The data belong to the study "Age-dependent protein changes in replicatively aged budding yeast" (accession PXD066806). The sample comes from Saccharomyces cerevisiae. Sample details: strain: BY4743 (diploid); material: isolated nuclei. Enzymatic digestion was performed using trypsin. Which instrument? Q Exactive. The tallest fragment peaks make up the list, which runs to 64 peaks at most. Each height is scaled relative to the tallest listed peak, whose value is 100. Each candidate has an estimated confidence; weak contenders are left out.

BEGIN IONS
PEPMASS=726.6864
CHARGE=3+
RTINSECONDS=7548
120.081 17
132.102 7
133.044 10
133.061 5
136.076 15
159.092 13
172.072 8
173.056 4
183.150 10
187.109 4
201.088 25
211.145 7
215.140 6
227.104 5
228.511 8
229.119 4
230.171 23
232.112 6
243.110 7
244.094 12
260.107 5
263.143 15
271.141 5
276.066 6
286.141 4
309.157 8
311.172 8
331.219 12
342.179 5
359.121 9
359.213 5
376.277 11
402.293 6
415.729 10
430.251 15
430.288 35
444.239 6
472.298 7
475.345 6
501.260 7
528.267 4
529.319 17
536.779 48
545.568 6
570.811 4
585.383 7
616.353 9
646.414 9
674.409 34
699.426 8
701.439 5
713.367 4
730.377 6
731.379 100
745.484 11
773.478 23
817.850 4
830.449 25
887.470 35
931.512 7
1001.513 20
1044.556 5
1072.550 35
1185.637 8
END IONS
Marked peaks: 132.102: y1 +L, 263.143: y2 +M, 430.251: b2 +[+229.1629]-AE, 529.319: b3 +V, 616.353: b4 +S, 731.379: b5 +D, 830.449: b6 +V, 887.470: b7 +G, 1001.513: b8 +N, 1072.550: b9 +A, 1185.637: b10 +I, 713.367: b5-H2O, 1044.556: a9, 243.110: int GNA, 244.094: int DGA, 271.141: int VGN, 286.141: int LDG, 342.179: int VGNA, 359.121: int DGAD, 133.044: immonium C(cam), 230.171: intact tag
Best hit: [+229.1629]-AEVSDVGNAILDGADC[+57.0215]VML (confidence 99%)
Formula: C88[13C]4H153N22[15N]O33S2 | Calculated monoisotopic mass: 2177.0547 Da | Bonds covered: 11 of 18 | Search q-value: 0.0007 | Protein: Pyruvate kinase 1 (CDC19, P00549) | Organism: Saccharomyces cerevisiae